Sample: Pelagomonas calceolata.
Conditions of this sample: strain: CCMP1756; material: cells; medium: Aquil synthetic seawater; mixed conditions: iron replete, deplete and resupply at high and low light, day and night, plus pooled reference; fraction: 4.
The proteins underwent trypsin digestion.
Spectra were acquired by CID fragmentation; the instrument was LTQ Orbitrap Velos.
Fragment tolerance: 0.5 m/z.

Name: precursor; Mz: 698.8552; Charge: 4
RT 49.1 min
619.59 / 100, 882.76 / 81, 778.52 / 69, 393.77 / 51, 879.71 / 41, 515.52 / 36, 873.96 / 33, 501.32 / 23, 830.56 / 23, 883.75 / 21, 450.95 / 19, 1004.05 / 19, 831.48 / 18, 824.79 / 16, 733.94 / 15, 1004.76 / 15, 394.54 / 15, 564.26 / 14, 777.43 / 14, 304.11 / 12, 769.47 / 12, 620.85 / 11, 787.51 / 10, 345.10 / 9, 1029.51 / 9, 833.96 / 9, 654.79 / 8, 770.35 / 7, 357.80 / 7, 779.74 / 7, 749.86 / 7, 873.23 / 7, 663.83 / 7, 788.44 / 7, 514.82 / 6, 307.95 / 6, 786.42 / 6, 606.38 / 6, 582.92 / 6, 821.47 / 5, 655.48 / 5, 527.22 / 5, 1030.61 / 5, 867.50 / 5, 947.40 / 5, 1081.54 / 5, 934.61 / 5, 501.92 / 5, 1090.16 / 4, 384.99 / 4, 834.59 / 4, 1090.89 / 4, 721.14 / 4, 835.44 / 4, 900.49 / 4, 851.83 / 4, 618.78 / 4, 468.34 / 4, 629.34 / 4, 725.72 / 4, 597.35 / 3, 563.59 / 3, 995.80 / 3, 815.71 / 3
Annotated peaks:
- y(2), 304.11
- b(5)++, 393.77
- b(6)++, 450.95
- b(2)-NH3, 468.34
- b(7)++, 515.52
- b(8)++, 564.26
- b(3)-NH3, 597.35
- y(7)++, 619.59
- y(9)++, 733.94
- b(5)-NH3 or b(12)-H2O++, 769.47
- y(10)++, 777.43
- b(12)++, 778.52
- b(5), 786.42
- b(16)+++, 787.51
- b(17)+++, 830.56
- y(11)++, 833.96
- y(12)++, 882.76
- b(6), 900.49
- y(14)++, 1004.05
- b(7), 1029.51
- y(16)++, 1090.16
Shortlist:
* (tmt)-RVEGDNEPLSNDFK(tmt)WNEER: 99%
Formula: C115[13C]8H188N32[15N]2O40; Theoretical neutral mass: 2791.3931 Da; Mass error: -0.5 ppm; Backbone bonds with an ion: 10 of 18; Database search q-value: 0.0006; Order taken from the database: R1-E3, G4-D5, N11-D12, F13-N16, E18-R19